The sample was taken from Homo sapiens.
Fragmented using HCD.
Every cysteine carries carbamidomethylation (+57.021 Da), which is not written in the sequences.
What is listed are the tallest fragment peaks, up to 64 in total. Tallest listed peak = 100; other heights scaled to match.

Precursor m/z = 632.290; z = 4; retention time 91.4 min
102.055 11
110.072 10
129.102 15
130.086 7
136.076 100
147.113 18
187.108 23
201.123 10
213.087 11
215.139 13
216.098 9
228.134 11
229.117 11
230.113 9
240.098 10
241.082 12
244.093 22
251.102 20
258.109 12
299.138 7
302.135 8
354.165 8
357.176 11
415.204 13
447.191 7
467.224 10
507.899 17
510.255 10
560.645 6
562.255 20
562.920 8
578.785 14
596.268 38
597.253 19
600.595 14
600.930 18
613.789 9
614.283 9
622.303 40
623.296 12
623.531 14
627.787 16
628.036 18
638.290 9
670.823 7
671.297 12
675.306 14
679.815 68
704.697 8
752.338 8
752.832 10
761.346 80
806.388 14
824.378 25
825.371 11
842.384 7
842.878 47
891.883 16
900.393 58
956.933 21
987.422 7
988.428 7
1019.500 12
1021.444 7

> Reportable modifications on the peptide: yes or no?
No, nothing to report.

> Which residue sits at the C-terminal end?
Residue: lysine (K).

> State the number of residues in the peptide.
20 residues in total.

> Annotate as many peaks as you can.
y1 147.113, y6 806.388, y8 1019.500, y8++ 510.255, y9++ 578.785, y10++ 622.303, y10+++ 415.204, y11++ 679.815, y12++ 761.346, y12+++ 507.899, y13++ 842.878, y13+++ 562.255, y14++ 900.393, y14+++ 600.595, y15++ 956.933, y15+++ 638.290, y16++ 1021.444, b2 258.109, b5 614.283, b7 842.384, y1-H2O 129.102, y1-NH3 130.086, y10-NH3++ 613.789, y11-NH3++ 671.297, y12-H2O++ 752.338, y12-NH3++ 752.832, y14-NH3++ 891.883, b2-H2O 240.098, b2-NH3 241.082, b3-NH3 354.165, b4-H2O 467.224, b5-H2O 596.268, b5-NH3 597.253, b7-H2O 824.378, b7-NH3 825.371, b8-NH3 988.428, a2 230.113, p-H2O++++ 627.787, p-NH3++++ 628.036, internal LD-CO 201.123, internal NT 216.098, internal LN 228.134, internal LD 229.117, internal NE 244.093, internal ELN 357.176, imm. E 102.055, imm. H 110.072, imm. Y 136.076, y14+++ 13C 600.930

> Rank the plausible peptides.
QELNELDYYDSHNVNTRCQK 99%